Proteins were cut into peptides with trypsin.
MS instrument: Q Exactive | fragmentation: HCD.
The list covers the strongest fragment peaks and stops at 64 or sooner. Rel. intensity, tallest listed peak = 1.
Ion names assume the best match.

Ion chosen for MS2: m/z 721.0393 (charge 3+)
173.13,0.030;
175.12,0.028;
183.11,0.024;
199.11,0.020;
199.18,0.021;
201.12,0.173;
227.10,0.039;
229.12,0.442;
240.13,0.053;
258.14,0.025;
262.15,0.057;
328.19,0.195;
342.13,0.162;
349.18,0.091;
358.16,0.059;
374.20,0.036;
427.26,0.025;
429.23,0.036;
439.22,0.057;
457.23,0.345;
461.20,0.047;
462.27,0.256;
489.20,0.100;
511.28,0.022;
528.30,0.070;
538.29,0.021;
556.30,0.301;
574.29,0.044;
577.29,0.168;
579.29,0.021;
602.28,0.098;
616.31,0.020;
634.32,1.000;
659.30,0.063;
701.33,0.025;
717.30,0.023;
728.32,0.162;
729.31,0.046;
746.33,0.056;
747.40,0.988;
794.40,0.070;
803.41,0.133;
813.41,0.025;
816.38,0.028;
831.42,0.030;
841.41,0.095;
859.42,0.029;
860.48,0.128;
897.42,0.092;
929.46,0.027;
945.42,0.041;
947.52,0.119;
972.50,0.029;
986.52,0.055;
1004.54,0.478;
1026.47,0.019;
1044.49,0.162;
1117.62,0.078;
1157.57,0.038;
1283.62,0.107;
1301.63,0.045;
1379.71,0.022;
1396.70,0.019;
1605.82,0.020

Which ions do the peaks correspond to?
{"y1 +R": 175.12, "y2 +S": 262.15, "y3 +S": 349.18, "y4 +L": 462.27, "y5 +D": 577.29, "y6 +G": 634.32, "y7 +I": 747.40, "y7 2+": 374.20, "y8 +I": 860.48, "y9 +S": 947.52, "y10 +G": 1004.54, "y11 +L": 1117.62, "y13 +DF": 1379.71, "y15 +PE": 1605.82, "y15 2+": 803.41, "b2 +VE": 229.12, "b3 +V": 328.19, "b4 +E": 457.23, "b5 +V": 556.30, "b8 +PED": 897.42, "b9 +F": 1044.49, "b10 +L": 1157.57, "b12 +GS": 1301.63, "y6-H2O": 616.31, "y10-H2O": 986.52, "y15-H2O 2+": 794.40, "b4-H2O": 439.22, "b5-H2O": 538.29, "b9-H2O": 1026.47, "b12-H2O": 1283.62, "b13-H2O": 1396.70, "a2": 201.12, "a4": 429.23, "a5": 528.30, "int. PE-CO": 199.11, "int. PE": 227.10, "int. LGS-H2O": 240.13, "int. LGS": 258.14, "int. PED": 342.13, "int. EVE": 358.16, "int. PEDF": 489.20, "int. PEDFL": 602.28, "int. PEDFLG": 659.30}

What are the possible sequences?
VEVEVPEDFLGSIIGDLSSR [high, 99%]

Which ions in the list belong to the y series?
y1, y2, y3, y4, y5, y6, y7, y8, y9, y10, y11, y13 and y15.

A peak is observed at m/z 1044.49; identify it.
Identity of m/z 1044.49: b9 - the first 9 residues (VEVEVPEDF), charge 1+.

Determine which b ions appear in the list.
b2, b3, b4, b5, b8, b9, b10 and b12.